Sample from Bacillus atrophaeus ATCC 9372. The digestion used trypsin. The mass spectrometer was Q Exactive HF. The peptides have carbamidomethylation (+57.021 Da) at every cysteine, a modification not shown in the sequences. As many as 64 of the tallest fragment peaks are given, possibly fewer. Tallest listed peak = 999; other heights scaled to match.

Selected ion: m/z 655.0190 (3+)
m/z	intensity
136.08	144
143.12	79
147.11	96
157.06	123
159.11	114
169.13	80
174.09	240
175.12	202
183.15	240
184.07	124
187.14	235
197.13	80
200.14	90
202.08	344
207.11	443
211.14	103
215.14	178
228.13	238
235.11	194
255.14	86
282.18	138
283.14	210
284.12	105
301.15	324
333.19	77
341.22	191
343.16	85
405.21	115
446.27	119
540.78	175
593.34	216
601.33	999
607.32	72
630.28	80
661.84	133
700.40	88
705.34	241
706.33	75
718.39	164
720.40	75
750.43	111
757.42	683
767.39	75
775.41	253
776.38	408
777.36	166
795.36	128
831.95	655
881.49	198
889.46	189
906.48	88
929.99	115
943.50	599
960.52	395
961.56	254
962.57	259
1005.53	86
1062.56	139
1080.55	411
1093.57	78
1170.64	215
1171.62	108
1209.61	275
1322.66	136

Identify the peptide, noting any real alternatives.
NSVLNLLEHWGVPVTER 99%

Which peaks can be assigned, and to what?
{"VP-28 internal": 169.13, "a2": 174.09, "y1": 175.12, "b2-18": 184.07, "VP internal": 197.13, "LN-28 internal": 200.14, "b2": 202.08, "LN internal": 228.13, "b3-18": 283.14, "b3-17": 284.12, "b3": 301.15, "LNL internal": 341.22, "y3": 405.21, "y9(2+)": 540.78, "y5": 601.33, "y11(2+)": 661.84, "y6": 700.40, "y12(2+)": 718.39, "y7": 757.42, "y13(2+)": 775.41, "y14(2+)": 831.95, "y15(2+)": 881.49, "y8": 943.50, "y9-18": 1062.56, "y9": 1080.55, "y10": 1209.61, "y11": 1322.66}

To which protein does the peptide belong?
Branched-chain-amino-acid aminotransferase (BATR1942_17230, A0ABM5M2D0), residues 263 to 279.

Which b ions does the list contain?
b2 and b3.

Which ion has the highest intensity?
The peak at m/z 601.33 comes from y5, that is, the last 5 residues (PVTER), charge 1+.